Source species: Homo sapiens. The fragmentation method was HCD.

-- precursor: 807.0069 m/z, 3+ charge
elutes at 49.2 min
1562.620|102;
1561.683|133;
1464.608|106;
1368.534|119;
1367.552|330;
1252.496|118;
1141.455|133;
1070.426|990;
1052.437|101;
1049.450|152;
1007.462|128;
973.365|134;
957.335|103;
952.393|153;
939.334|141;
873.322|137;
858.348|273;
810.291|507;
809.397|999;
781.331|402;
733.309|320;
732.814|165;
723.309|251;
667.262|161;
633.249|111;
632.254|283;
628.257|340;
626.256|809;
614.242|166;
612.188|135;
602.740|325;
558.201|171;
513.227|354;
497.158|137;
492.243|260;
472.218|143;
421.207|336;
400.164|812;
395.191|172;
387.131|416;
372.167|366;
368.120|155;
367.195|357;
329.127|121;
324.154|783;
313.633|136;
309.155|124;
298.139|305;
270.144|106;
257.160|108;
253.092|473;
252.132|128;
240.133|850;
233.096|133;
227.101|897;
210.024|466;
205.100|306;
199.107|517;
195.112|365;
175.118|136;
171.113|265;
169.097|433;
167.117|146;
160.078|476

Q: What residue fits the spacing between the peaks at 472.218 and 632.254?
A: Subtraction gives 160.036, which matches the residue mass of cysteine (C) with carbamidomethylation (160.031).

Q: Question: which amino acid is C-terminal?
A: Leucine or isoleucine (L/I)

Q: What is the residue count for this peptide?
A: The peptide is 22 residues long.

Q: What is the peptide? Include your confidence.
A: MTPAAC[+57.0215]PEPPPEAPTEDDHDEL
Probability correct: 99%

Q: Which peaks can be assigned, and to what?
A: y4 = 513.23; y5 = 628.26; y8 = 973.37; y9 = 1070.43; y10 = 1141.46; y12 = 1367.55; y13 = 1464.61; y13++ = 732.81; y14 = 1561.68; y14++ = 781.33; b2 = 233.10; b5 = 472.22; b6 = 632.25; b8 = 858.35; b10 = 1052.44; y11-H2O = 1252.50; b6-H2O = 614.24; a2 = 205.10; internal PAA = 240.13; internal TPA-H2O = 252.13; internal TPA = 270.14; internal PEA = 298.14; internal PEP = 324.15; internal AC[+57.0215]P = 329.13; internal DDH = 368.12; internal C[+57.0215]PE = 387.13; internal PPEA = 395.19; internal PAAC[+57.0215] = 400.16; internal PEPP = 421.21; internal PPPEA = 492.24; internal EDDH = 497.16; internal PTEDD = 558.20; internal PAAC[+57.0215]PE = 626.26

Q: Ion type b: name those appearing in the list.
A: b2, b5, b6, b8 and b10.

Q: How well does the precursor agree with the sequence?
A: The computed m/z is 807.0070; the error is therefore -0.1 ppm.